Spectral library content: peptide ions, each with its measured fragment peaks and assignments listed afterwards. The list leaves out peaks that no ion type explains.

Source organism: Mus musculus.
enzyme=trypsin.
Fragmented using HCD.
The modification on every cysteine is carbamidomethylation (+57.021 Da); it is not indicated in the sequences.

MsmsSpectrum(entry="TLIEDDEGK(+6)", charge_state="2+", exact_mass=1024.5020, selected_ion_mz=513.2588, ms2=[(74.061, 5, "a1"), (84.045, 4, "imm E-H2O"), (86.097, 52, "imm L/I"), (102.055, 3, "imm E"), (135.123, 7, "y1-H2O"), (153.134, 8, "y1"), (187.145, 100, "a2"), (210.155, 14, "y2"), (215.140, 30, "b2"), (243.136, 4, "int(IE)"), (321.187, 15, "y3-H2O"), (339.197, 5, "y3"), (342.092, 3, "int(EDD-H2O)"), (360.106, 5, "int(EDD)"), (454.228, 4, "y4"), (569.250, 4, "y5"), (698.292, 13, "y6"), (811.370, 12, "y7")])
How sure: firm, 99%

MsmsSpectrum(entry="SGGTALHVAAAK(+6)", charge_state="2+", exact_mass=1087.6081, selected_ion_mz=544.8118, ms2=[(110.072, 52, "imm H"), (117.066, 31, "a2"), (131.082, 22, "int(GT-CO)"), (135.122, 100, "y1-H2O"), (136.106, 83, "y1-NH3"), (141.066, 11, "int(GT-H2O)"), (143.081, 12, "int(AA)"), (145.061, 77, "b2"), (153.133, 97, "y1"), (159.077, 19, "int(GT)"), (173.092, 10, "int(TA)"), (198.088, 14, "int(GGT-H2O)"), (202.082, 46, "b3"), (209.139, 16, "int(HV-CO)"), (212.103, 18, "int(GTA-H2O)"), (216.098, 18, "int(GGT)"), (224.170, 50, "y2"), (230.113, 10, "int(GTA)"), (237.135, 27, "int(HV)"), (242.150, 11, "int(VAA)"), (251.150, 20, "int(LH)"), (285.120, 35, "b4-H2O"), (295.207, 24, "y3"), (301.689, 23, "y6²⁺"), (303.130, 13, "b4"), (308.171, 15, "int(HVA)"), (322.187, 29, "int(ALH)"), (350.218, 22, "int(LHV)"), (356.155, 25, "b5-H2O"), (358.231, 14, "y7²⁺"), (366.244, 85, "y4"), (374.167, 13, "b5"), (379.209, 22, "int(HVAA)"), (393.750, 15, "y8²⁺"), (421.253, 23, "int(ALHV)"), (463.779, 15, "y10-H2O²⁺"), (465.313, 49, "y5"), (469.238, 11, "b6-H2O"), (492.293, 33, "y11-H2O²⁺"), (501.297, 15, "y11²⁺"), (602.371, 70, "y6"), (606.299, 10, "b7-H2O"), (624.308, 27, "b7"), (715.456, 43, "y7"), (723.378, 15, "b8"), (786.491, 37, "y8"), (794.418, 18, "b9"), (865.455, 17, "b10")])
How sure: firm, 99%

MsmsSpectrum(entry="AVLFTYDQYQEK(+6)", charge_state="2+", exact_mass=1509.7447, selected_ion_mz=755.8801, ms2=[(120.081, 96, "imm F"), (136.076, 72, "imm Y"), (143.118, 77, "a2"), (153.133, 12, "y1"), (171.113, 100, "b2"), (244.093, 13, "int(DQ)"), (284.196, 23, "b3"), (292.130, 15, "int(QY)"), (573.297, 13, "y4"), (816.386, 16, "y6"), (979.444, 16, "y7"), (1080.482, 20, "y8")])
How sure: firm, 99%

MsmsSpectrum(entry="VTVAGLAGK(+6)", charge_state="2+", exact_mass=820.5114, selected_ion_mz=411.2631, ms2=[(101.071, 2, "int(AG-CO)"), (129.066, 2, "int(AG)"), (135.122, 21, "y1-H2O"), (136.107, 4, "y1-NH3"), (143.118, 18, "int(VA-CO)"), (153.133, 20, "y1"), (171.113, 16, "int(VA)"), (173.129, 100, "a2"), (183.113, 35, "b2-H2O"), (192.144, 15, "y2-H2O"), (201.124, 49, "b2"), (210.155, 48, "y2"), (228.135, 32, "int(VAG)"), (242.150, 26, "int(AGL)"), (281.192, 55, "y3"), (282.181, 12, "b3-H2O"), (299.171, 2, "int(GLAG)"), (313.186, 17, "int(AGLA)"), (329.183, 4, "int(TVAG)"), (341.219, 6, "int(VAGL)"), (394.275, 9, "y4"), (451.297, 33, "y5"), (522.335, 60, "y6"), (621.402, 25, "y7"), (722.449, 16, "y8")])
How sure: firm, 99%